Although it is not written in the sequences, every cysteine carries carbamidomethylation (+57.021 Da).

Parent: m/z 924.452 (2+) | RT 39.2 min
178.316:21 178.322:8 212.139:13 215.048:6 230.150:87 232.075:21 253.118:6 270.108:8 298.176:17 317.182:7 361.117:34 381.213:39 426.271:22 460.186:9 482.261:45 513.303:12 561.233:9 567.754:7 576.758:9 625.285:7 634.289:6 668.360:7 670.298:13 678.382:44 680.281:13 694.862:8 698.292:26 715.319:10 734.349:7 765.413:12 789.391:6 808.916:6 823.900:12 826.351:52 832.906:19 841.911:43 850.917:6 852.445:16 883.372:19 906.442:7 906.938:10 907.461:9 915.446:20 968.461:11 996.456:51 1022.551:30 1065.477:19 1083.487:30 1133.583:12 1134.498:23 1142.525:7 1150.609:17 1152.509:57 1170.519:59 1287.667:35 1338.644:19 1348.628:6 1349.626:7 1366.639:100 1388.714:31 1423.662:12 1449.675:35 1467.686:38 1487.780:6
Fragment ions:
m/z 1366.639: b13
m/z 230.150: internal TK
m/z 1170.519: b11
m/z 1152.509: b11-H2O
m/z 826.351: b7
m/z 996.456: b9
m/z 482.261: y4
m/z 678.382: y6
m/z 841.911: b16²⁺
m/z 381.213: y3
m/z 1467.686: b14
m/z 1449.675: b14-H2O
m/z 1287.667: y12
m/z 361.117: b3
m/z 1388.714: y13
m/z 1083.487: b10
m/z 1022.551: y10
m/z 698.292: b6
m/z 426.271: internal PVTK
m/z 232.075: b2
m/z 915.446: precursor-H2O²⁺
m/z 1065.477: b10-H2O
m/z 883.372: b8
m/z 832.906: b16-H2O²⁺
m/z 1338.644: a13
m/z 298.176: internal PVT
m/z 1150.609: y11
m/z 852.445: y8
m/z 670.298: a6
m/z 680.281: b6-H2O
m/z 212.139: internal TK-H2O
m/z 1133.583: y11-NH3
m/z 513.303: internal PVTKS
m/z 765.413: y7
m/z 968.461: a9
m/z 460.186: b4
m/z 561.233: b5
m/z 576.758: b11-H2O²⁺
m/z 694.862: y13²⁺
m/z 1349.626: b13-NH3
m/z 625.285: b12-H2O²⁺
m/z 734.349: b14²⁺
m/z 1142.525: a11
m/z 317.182: internal TKS
m/z 808.916: y15²⁺
m/z 789.391: b15-H2O²⁺
m/z 1487.780: y14
m/z 1348.628: b13-H2O
m/z 253.118: y2
m/z 634.289: b12²⁺
Interpretation: ACEVTHQGLSSPVTKSF
Match confidence: 99%
Share of listed intensity explained: 89%
Order not fixed by the main ion series: A1-C2

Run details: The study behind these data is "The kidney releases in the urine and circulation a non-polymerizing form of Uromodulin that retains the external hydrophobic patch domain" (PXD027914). The sample comes from Homo sapiens. The sample: method: Orbitrap Fusion Lumos, chymotrypsin digest, EThcD. Cleavage enzyme: chymotrypsin. Fragmentation was done with HCD.